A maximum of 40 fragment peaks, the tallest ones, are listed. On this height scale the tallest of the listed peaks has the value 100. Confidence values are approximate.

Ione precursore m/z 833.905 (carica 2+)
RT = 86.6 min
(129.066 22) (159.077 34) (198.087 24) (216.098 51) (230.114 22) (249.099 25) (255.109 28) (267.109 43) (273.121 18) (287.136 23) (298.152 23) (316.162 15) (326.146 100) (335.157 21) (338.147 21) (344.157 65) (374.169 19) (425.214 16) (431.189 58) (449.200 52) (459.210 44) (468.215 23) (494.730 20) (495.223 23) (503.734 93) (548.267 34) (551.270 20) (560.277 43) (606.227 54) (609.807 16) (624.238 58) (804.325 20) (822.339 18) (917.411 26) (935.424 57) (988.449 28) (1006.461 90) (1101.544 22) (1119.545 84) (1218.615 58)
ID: EHAGNDPTIALVGGTGAS (confident)
PTMs: none; Monoisotopic mass: 1665.7958 Da; Explained intensity: 82%; Bonds covered: 9 of 17; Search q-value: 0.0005; Stretches of unproven order: E1-H2, G4-D6, P7-T8, T15-S18
Identified fragments: {"335.157": "y4", "449.200": "y6", "548.267": "y7", "267.109": "b2", "338.147": "b3", "624.238": "b6", "822.339": "b8", "935.424": "b9", "468.215": "b9 2+", "1006.461": "b10", "503.734": "b10 2+", "1119.545": "b11", "560.277": "b11 2+", "1218.615": "b12", "609.807": "b12 2+", "159.077": "y2-H2O", "216.098": "y3-H2O", "374.169": "y5-H2O", "431.189": "y6-H2O", "249.099": "b2-H2O", "606.227": "b6-H2O", "804.325": "b8-H2O", "917.411": "b9-H2O", "459.210": "b9-H2O 2+", "988.449": "b10-H2O", "494.730": "b10-H2O 2+", "495.223": "b10-NH3 2+", "1101.544": "b11-H2O", "551.270": "b11-H2O 2+", "129.066": "int. AG", "230.114": "int. TGA", "273.121": "int. GGTG", "287.136": "int. GTGA"}

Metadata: Sample source (organism): Marchantia polymorpha. Streptavidin or Myc-Trap pulldown, on-bead trypsin digestion, stage-tip desalting; nanoLC C18 (EASY-nLC) coupled to Q Exactive (Plus), DDA Top10/Top15 HCD. The peptides come from proteins digested with trypsin. Instrument = Q Exactive; fragmentation = HCD.